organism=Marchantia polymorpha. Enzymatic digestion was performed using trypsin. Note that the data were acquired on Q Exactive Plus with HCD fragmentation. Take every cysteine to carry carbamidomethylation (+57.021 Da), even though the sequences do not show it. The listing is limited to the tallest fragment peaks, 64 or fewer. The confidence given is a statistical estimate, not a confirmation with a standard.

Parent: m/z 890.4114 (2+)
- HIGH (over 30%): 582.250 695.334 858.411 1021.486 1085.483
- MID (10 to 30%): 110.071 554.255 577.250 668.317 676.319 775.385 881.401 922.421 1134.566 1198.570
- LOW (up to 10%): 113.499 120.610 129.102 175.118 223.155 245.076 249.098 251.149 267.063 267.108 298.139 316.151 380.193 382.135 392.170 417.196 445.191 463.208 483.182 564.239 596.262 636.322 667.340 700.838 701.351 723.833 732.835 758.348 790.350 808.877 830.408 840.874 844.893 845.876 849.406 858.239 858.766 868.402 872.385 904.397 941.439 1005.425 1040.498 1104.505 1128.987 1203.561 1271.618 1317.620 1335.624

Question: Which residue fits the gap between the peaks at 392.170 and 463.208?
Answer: Observed 71.038, residue mass 71.037, matched to alanine (A).

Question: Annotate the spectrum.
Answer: 175.118 y(1)+ +R; 392.170 y(3)+ +GC; 463.208 y(4)+ +A; 577.250 y(5)+ +N; 676.319 y(6)+ +V; 775.385 y(7)+ +V; 922.421 y(8)+ +M(ox); 1085.483 y(9)+ +Y; 1198.570 y(10)+ +I; 1335.624 y(11)+ +H; 668.317 y(11)++; 732.835 y(12)++ +E; 790.350 y(13)++ +D; 840.874 y(14)++ +T; 316.151 b(3)+ +VTD; 445.191 b(4)+ +E; 582.250 b(5)+ +H; 695.334 b(6)+ +I; 1005.425 b(8)+ +YM(ox); 1104.505 b(9)+ +V; 1203.561 b(10)+ +V; 1317.620 b(11)+ +N; 1021.486 y(9)-CH4SO+; 1134.566 y(10)-CH4SO+; 636.322 y(11)-CH4SO++; 700.838 y(12)-CH4SO++; 723.833 y(12)-H2O++; 758.348 y(13)-CH4SO++; 808.877 y(14)-CH4SO++; 298.139 b(3)-H2O+; 564.239 b(5)-H2O+; 941.439 b(8)-CH4SO+; 1040.498 b(9)-CH4SO+; 417.196 a(4)+; 554.255 a(5)+; 667.340 a(6)+; 858.411 parent-CH4SO++; 881.401 parent-H2O++; 223.155 internal-HI-CO; 245.076 internal-DE; 249.098 internal-EH-H2O; 251.149 internal-HI; 267.108 internal-EH; 380.193 internal-EHI; 382.135 internal-DEH; 483.182 internal-TDEH; 110.071 imm H

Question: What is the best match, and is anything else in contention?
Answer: VTDEHIYM(ox)VVNAGCR
How sure: secure

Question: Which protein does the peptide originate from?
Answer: Aminomethyltransferase, mitochondrial (AXG93_1474s1190, A0A176WBQ4), residues 565 to 579.

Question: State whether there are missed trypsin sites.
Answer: No.